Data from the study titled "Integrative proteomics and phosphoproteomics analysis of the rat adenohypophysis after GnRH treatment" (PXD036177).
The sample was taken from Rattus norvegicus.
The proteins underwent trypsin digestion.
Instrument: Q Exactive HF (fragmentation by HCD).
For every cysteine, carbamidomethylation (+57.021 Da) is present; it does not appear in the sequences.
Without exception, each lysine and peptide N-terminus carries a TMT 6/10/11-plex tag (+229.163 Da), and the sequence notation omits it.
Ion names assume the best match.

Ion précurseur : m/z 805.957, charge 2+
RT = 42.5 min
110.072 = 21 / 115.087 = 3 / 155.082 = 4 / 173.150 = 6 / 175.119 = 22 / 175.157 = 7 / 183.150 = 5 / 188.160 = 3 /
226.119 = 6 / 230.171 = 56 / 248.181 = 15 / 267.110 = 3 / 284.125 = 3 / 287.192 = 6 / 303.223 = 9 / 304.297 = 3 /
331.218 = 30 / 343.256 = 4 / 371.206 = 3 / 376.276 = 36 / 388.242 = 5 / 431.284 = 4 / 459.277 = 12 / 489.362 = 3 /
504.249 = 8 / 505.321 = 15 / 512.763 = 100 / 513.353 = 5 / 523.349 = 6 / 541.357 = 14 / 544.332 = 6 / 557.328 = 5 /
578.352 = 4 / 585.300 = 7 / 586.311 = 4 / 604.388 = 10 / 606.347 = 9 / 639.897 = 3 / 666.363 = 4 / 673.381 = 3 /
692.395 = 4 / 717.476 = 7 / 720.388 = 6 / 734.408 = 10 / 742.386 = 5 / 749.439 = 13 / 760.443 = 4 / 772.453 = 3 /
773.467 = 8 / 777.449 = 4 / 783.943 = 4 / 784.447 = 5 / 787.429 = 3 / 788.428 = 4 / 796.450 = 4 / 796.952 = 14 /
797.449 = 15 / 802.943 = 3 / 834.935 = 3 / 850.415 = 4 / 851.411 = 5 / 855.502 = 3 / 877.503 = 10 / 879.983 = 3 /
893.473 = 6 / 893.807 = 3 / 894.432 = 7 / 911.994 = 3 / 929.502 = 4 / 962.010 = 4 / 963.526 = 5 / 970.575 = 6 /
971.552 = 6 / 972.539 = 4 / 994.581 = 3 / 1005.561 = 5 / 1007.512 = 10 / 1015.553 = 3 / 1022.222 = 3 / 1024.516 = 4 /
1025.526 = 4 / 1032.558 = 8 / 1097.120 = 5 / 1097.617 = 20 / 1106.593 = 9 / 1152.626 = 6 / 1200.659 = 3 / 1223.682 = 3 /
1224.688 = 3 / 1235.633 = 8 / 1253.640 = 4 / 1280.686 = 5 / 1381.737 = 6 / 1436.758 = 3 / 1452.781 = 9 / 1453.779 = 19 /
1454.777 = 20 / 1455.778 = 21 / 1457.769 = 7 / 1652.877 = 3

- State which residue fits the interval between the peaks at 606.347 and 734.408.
  The match is glutamine (Q): gap 128.061, residue mass 128.059.

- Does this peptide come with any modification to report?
  None.

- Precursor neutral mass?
  The calculation (m/z − 1.00728) × 2 returns 1609.899 Da.

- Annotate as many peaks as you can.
  - whole tag, 230.17
- a1, 303.22
- b1, 331.22
- y1, 376.28
- b2, 388.24
- a3, 431.28
- b3, 459.28
- y2, 505.32
- a4, 578.35
- y3, 604.39
- b4, 606.35
- y4, 717.48
- b5, 734.41
- precursor-H2O++, 796.95
- precursor-NH3++, 797.45
- y5, 877.50
- b6, 894.43
- y6, 1005.56
- b7, 1007.51
- b8, 1106.59
- y7, 1152.63
- y8, 1223.68
- y8 isotope, 1224.69
- b9, 1235.63
- y9, 1280.69

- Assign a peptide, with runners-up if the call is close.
  TGAFQCLVEK
Probability correct: 0.99
Could also be: n/a

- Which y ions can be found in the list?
  y1, y2, y3, y4, y5, y6, y7, y8 and y9.

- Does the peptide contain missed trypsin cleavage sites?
  It has none.

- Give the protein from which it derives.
  Serotransferrin (Tf, P12346), residues 537 to 546; it is shared, with other genes numbering 1.

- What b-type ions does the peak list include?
  b1, b2, b3, b4, b5, b6, b7, b8 and b9.